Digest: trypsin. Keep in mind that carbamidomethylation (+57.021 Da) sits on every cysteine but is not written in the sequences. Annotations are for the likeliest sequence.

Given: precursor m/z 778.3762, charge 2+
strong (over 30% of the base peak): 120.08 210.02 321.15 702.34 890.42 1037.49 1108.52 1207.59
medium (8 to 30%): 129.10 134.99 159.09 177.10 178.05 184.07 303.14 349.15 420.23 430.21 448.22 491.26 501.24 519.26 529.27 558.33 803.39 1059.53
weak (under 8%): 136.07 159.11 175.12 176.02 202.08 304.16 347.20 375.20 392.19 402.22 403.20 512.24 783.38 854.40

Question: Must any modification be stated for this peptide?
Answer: No, none.

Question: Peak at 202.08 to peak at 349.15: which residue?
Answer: The residue matching the gap of 147.07 is phenylalanine (F), residue mass 147.07.

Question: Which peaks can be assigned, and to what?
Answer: 175.12 y1 +R, 347.20 y3 +AT, 702.34 y6 +PEE, 803.39 y7 +T, 890.42 y8 +S, 1037.49 y9 +F, 1108.52 y10 +A, 1207.59 y11 +V, 202.08 b3 +GSG, 349.15 b4 +F, 448.22 b5 +V, 519.26 b6 +A, 854.40 b9 +FST, 184.07 b3-H2O, 430.21 b5-H2O, 501.24 b6-H2O, 321.15 a4, 491.26 a6, 304.16 int GFV, 375.20 int GFVA, 120.08 imm(F)

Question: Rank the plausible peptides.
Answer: GSGFVAFSTPEEATR, 0.99

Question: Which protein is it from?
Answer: Polyadenylate-binding protein 8 (PAB8, Q9FXA2), residues 368 to 382; number of other genes with the same peptide: 3.

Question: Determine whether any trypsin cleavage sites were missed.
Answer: None.